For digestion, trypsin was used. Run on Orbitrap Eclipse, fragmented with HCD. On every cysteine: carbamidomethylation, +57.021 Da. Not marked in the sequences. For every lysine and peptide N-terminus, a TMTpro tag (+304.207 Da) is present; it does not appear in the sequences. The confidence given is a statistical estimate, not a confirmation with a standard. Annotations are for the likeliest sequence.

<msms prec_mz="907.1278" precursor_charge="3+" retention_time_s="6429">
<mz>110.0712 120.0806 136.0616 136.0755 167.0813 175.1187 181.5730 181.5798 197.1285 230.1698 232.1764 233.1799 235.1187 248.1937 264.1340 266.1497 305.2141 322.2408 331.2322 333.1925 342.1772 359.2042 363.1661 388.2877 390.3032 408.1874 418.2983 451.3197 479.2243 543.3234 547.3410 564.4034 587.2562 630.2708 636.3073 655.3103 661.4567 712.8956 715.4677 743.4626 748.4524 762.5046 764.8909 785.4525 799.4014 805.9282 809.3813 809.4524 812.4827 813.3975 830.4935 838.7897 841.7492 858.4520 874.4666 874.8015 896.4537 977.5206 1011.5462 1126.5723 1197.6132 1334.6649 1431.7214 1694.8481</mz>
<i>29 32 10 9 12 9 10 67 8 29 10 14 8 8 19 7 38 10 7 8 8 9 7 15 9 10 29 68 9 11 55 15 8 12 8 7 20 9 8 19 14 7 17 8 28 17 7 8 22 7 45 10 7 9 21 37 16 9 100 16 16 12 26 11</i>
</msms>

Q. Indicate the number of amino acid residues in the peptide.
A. The peptide is 22 residues long.

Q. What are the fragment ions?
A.
175.1187 y1
359.2042 y3
543.3234 y5
785.4525 y7
1011.5462 y9
1126.5723 y10
1197.6132 y11
1334.6649 y12
1431.7214 y13
764.8909 y14 2+
418.2983 b1
547.3410 b2
743.4626 b4
830.4935 b5
342.1772 y3-NH3
799.4014 y15-H3PO4 2+
1694.8481 y16-H3PO4
896.4537 y17-H3PO4 2+
812.4827 b5-H2O
712.8956 b11-H3PO4 2+
805.9282 b13-H3PO4 2+
390.3032 a1
715.4677 a4
874.4666 precursor-H3PO4 3+
197.1285 PV internal
235.1187 PH internal
110.0712 Imm-H
305.2141 intact tag
874.8015 precursor-H3PO4 3+ M+1

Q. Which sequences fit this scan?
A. LEPVSPPS[Phospho]PPHADPELELAPSR
Est. probability: 99%